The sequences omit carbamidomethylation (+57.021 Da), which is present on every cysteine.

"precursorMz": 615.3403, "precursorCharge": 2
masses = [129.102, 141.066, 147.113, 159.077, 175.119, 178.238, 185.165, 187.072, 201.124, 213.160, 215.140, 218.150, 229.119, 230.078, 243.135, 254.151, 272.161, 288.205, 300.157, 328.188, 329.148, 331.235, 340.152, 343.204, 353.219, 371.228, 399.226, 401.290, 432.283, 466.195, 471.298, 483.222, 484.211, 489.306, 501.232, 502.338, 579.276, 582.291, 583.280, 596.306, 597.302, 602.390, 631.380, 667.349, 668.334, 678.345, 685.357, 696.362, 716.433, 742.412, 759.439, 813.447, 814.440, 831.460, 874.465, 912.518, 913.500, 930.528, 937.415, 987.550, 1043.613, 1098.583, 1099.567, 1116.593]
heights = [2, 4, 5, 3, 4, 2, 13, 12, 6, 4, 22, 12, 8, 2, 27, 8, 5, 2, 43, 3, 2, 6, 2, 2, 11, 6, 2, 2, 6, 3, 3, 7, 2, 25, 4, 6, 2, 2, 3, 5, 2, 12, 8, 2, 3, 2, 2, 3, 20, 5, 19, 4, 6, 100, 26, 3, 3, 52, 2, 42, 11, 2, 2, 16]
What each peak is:
- y1, 175.119
- y2, 288.205
- y3, 401.290
- y4, 502.338
- y5, 631.380
- y6, 759.439
- y7, 874.465
- y8, 987.550
- y9, 1116.593
- b2, 243.135
- y6-17, 742.412
- y9-18, 1098.583
- y9-17, 1099.567
- a2, 215.140
Call: IELDQETLLR 99%
Molecular formula: C53H92N14O19 | Mass error: -0.2 ppm | Source protein: Intermediate filament protein ifa-2 (mua-6, O02365) | Location: 221-230 | Protein's organism: Caenorhabditis elegans | Residues the ladder does not order: none

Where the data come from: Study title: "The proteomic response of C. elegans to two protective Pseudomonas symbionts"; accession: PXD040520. Material from Caenorhabditis elegans was analysed. The sample: material: whole body; genotype: wild type; treatment: Pseudomonas lurida MYb11; time: 12 h post L4 (young adult); medium: peptone-free medium plates. Digest: trypsin. Instrument and fragmentation method: Orbitrap Fusion Lumos, HCD.